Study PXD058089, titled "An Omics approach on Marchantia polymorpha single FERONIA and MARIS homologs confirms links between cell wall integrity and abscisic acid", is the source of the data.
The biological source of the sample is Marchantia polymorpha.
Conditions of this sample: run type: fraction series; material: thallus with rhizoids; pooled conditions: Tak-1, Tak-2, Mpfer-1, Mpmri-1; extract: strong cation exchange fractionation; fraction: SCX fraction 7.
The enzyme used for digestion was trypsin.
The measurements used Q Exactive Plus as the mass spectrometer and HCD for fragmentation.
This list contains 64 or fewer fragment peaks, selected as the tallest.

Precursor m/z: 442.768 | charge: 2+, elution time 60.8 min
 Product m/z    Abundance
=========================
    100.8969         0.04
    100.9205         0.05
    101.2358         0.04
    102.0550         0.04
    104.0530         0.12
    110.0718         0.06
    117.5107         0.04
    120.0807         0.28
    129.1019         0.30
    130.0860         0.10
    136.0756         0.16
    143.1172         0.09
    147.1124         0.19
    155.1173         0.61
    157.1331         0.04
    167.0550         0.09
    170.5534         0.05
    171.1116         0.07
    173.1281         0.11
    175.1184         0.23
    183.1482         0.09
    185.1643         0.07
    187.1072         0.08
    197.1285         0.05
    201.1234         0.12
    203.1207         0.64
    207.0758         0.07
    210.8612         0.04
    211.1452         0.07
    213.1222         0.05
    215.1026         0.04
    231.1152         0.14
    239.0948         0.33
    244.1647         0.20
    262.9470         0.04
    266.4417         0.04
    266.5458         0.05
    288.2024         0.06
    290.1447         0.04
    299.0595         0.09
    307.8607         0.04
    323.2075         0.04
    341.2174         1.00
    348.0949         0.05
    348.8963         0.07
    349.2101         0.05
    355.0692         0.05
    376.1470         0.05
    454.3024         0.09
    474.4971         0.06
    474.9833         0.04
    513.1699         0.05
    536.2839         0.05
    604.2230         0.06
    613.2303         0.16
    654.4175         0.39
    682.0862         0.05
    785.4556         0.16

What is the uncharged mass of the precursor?
From (m/z − 1.00728) × 2 we get 883.521 Da.

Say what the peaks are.
  147.1124 y1 +K
  244.1647 y2 +P
  341.2174 y3 +P
  454.3024 y4 +L
  654.4175 y6 +SL
  785.4556 y7 +M
  231.1152 b2 +VM
  129.1019 y1-H2O
  130.0860 y1-NH3
  323.2075 y3-H2O
  203.1207 a2
  173.1281 internal SL-CO
  183.1482 internal LP-CO
  201.1234 internal SL
  211.1452 internal LP
  104.0530 Imm-M

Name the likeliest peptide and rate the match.
  VMSLLPPK (0.99)

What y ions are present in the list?
y1, y2, y3, y4, y6 and y7.